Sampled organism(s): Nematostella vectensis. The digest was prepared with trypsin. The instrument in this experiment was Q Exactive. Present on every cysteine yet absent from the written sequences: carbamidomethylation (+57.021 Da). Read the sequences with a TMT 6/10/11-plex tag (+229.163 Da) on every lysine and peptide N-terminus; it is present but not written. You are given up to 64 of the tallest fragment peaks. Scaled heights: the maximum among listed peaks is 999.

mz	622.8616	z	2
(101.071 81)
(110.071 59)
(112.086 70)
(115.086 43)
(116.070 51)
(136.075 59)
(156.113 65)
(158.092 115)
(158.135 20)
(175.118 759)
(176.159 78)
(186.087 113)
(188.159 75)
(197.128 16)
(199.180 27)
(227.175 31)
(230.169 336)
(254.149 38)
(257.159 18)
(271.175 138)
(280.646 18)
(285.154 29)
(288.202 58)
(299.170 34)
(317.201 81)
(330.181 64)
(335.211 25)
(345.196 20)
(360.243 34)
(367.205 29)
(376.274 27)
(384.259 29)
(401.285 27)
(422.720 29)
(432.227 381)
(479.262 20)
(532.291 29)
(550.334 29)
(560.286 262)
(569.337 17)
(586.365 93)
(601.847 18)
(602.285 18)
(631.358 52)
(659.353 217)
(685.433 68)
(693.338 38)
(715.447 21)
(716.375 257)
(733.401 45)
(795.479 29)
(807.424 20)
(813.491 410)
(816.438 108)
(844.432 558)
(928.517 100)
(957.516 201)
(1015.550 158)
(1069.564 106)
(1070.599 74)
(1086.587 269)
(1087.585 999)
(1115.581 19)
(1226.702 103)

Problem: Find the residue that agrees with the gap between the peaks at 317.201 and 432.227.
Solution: Peak-to-peak difference 115.026; matches aspartate (D), residue mass 115.027.

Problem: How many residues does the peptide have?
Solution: The peptide is 9 residues long.

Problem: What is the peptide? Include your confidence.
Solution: SDQVGQILR
Confidence: confident

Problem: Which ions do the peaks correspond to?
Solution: {"101.071": "immonium Q", "112.086": "immonium R-NH3", "158.092": "y1-NH3", "175.118": "y1", "186.087": "internal GQ", "199.180": "internal IL-CO", "227.175": "internal IL", "230.169": "tag ion", "271.175": "y2-NH3", "285.154": "internal QVG", "288.202": "y2", "299.170": "internal GQI", "317.201": "b1", "384.259": "y3-NH3", "401.285": "y3", "432.227": "b2", "532.291": "a3", "560.286": "b3", "569.337": "y5-NH3", "586.365": "y5", "631.358": "a4", "659.353": "b4", "685.433": "y6", "716.375": "b5", "813.491": "y7", "816.438": "a6", "844.432": "b6", "928.517": "y8", "957.516": "b7", "1070.599": "b8"}

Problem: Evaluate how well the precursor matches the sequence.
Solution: The calculated m/z is 622.8616, so the error is -0.1 ppm.